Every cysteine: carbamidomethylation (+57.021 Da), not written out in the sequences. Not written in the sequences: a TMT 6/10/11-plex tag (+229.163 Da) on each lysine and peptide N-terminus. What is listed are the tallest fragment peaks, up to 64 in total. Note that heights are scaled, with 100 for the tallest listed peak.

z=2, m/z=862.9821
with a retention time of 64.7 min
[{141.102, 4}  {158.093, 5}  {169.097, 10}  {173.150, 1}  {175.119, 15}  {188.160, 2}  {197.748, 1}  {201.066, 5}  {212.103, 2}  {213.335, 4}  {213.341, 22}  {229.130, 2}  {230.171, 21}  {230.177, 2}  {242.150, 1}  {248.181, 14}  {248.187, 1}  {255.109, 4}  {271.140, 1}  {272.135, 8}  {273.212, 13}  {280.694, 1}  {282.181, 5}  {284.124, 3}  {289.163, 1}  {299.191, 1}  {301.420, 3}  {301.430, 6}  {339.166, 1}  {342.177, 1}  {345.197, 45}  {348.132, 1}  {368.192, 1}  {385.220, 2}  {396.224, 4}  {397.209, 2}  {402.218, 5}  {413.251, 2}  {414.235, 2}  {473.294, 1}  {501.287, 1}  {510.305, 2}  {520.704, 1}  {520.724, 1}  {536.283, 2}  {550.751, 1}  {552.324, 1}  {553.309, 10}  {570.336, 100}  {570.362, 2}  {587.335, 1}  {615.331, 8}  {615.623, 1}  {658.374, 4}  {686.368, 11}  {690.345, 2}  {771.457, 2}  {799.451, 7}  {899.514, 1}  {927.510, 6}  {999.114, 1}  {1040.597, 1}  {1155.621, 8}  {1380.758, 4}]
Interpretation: N[Deamidated]GVNALQLDPALNR
ID confidence: 0.99
Modified residues: deamidation on N1 | Formula: C71[13C]4H126N21[15N]O24 | Theoretical neutral mass: 1723.9420 Da | Error: +4.4 ppm | Cleavages seen: 11 of 13 | From protein: WD repeat-containing protein 48 (Wdr48, Q8BH57) | Protein positions: 31-44 | Organism: Mus musculus | Residues the ladder does not order: P10-L12
Peaks accounted for: 141.102 internal PA-CO; 158.093 y1-NH3; 169.097 internal PA; 175.119 y1; 230.171 tag ion; 242.150 internal LQ; 271.140 internal GVN; 272.135 y2-NH3; 282.181 internal PAL; 284.124 internal DPA; 289.163 y2; 342.177 internal GVNA; 345.197 b1; 385.220 y3-NH3; 396.224 internal PALN; 397.209 internal LDPA; 402.218 b2; 473.294 a3; 501.287 b3; 553.309 y5-NH3; 570.336 y5; 587.335 a4; 615.331 b4; 658.374 a5; 686.368 b5; 771.457 a6; 799.451 b6; 899.514 a7; 927.510 b7; 1040.597 b8; 1155.621 b9; 1380.758 y13

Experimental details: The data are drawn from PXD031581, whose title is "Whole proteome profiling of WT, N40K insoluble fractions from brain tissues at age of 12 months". The sample was taken from Mus musculus. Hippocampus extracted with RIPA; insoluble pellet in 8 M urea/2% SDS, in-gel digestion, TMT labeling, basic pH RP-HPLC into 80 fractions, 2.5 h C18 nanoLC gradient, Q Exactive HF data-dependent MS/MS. Conditions of this sample: run type: fraction series; material: hippocampus; time: 12 months of age; extract: RIPA-insoluble fraction (8 M urea, 2% SDS); tmt mix: wild type and N40K transgenic; fraction: 35. Proteins were cut into peptides with trypsin. How were the spectra acquired? On Q Exactive HF, using HCD.